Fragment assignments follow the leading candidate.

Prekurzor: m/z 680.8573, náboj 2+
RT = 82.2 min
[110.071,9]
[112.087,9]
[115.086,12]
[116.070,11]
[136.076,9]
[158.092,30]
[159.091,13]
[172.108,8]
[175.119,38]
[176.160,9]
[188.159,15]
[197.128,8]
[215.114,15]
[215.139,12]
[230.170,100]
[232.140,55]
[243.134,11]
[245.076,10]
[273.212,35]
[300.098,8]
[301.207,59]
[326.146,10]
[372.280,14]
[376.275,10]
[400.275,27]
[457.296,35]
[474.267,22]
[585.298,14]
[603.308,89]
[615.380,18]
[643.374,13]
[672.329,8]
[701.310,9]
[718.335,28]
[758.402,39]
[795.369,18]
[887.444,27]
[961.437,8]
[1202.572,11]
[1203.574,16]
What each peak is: 175.119 y1 +R; 232.140 y2 +G; 474.267 y4 +LE; 603.308 y5 +E; 718.335 y6 +N[+0.9840]; 961.437 y8 +GW; 301.207 b1 +[+229.1629]-A; 400.275 b2 +V; 457.296 b3 +G; 643.374 b4 +W; 758.402 b5 +N[+0.9840]; 887.444 b6 +E; 158.092 y1-NH3; 215.114 y2-NH3; 585.298 y5-H2O; 701.310 y6-NH3; 273.212 a1; 372.280 a2; 615.380 a4; 215.139 internal-EL-CO; 243.134 internal-EL; 245.076 internal-N[+0.9840]E; 112.087 imm. R-NH3; 159.091 imm. W; 230.170 tag ion
Putative IDs: {"[+229.1629]-AVGWN[+0.9840]ELEGR": "99%"}
PTMs: a TMT 6/10/11-plex tag on the N-terminus and deamidation on N5 | Theoretical neutral mass: 1359.6986 Da | Share of listed intensity explained: 82% | Cleavages seen: 8 of 9 | Protein: Pterin-4-alpha-carbinolamine dehydratase (PCBD1, P61457) | Position in protein: 22-31 | Observed mass: 1359.700 Da | Residues the ladder does not order: L7-E8

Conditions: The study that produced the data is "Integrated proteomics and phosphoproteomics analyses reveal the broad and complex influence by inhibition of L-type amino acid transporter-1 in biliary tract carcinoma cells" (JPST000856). The sample analysed here came from Homo sapiens. The sample: strain: KKU-100; material: biliary tract cancer cells; extract: whole proteome. Enzyme used for proteolysis: trypsin. Run on Q Exactive.